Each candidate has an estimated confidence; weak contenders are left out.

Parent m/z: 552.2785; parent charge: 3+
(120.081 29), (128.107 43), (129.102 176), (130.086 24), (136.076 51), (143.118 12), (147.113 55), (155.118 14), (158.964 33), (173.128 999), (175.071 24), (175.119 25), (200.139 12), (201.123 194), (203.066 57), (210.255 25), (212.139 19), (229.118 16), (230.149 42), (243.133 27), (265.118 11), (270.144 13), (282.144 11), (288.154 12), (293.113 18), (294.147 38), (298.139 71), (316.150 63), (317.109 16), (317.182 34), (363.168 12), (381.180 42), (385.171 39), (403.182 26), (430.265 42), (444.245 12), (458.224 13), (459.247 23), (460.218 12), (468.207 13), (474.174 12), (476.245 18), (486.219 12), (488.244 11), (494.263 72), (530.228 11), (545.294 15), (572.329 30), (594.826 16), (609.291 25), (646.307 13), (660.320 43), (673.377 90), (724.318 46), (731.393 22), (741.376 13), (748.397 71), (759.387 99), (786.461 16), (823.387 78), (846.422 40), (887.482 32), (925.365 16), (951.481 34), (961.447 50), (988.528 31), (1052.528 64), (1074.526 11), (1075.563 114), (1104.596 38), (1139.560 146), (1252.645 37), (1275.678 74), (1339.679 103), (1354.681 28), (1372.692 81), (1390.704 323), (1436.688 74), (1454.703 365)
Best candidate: SIDSLSTKVDDLSM[Oxidation]K, 99%
Formula: C68H119N17O28S
Calculated mass: 1653.8131 Da
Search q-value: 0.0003
Measured neutral mass: 1653.814 Da
Marked peaks:
129.102 y1-H2O
130.086 y1-NH3
147.113 y1
173.128 a2
175.071 internal DS-CO
201.123 b2
203.066 internal DS
229.118 internal ID
230.149 y2-CH4SO
288.154 a3
294.147 y2
298.139 b3-H2O
316.150 b3
317.182 y3-CH4SO
363.168 y3-H2O
381.180 y3
385.171 b4-H2O
403.182 b4
430.265 y4-CH4SO
444.245 y8-CH4SO 2+
458.224 internal KVDD
476.245 y8 2+
494.263 y4
545.294 y5-CH4SO
609.291 y5
660.320 y6-CH4SO
724.318 y6
759.387 y7-CH4SO
823.387 y7
887.482 y8-CH4SO
951.481 y8
988.528 y9-CH4SO
1052.528 y9
1075.563 y10-CH4SO
1139.560 y10
1252.645 y11
1275.678 y12-CH4SO
1339.679 y12
1390.704 y13-CH4SO
1436.688 y13-H2O
1454.703 y13

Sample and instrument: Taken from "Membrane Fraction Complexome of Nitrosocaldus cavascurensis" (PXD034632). Sample source (organism): Candidatus Nitrosocaldus cavascurensis. Experimental condition: material: cell membrane fraction; medium: freshwater medium with 1 mM ammonium chloride and 1 mM pyruvate; setting: bioreactor batch culture at 68 °C, pH 7.0; extract: n-dodecyl-beta-D-maltoside solubilized membrane proteins, blue-native PAGE gel bands. Proteins were subjected to digestion with trypsin. Data acquired on Q Exactive HF. Charge deconvolution was applied to those fragments whose charge was readable.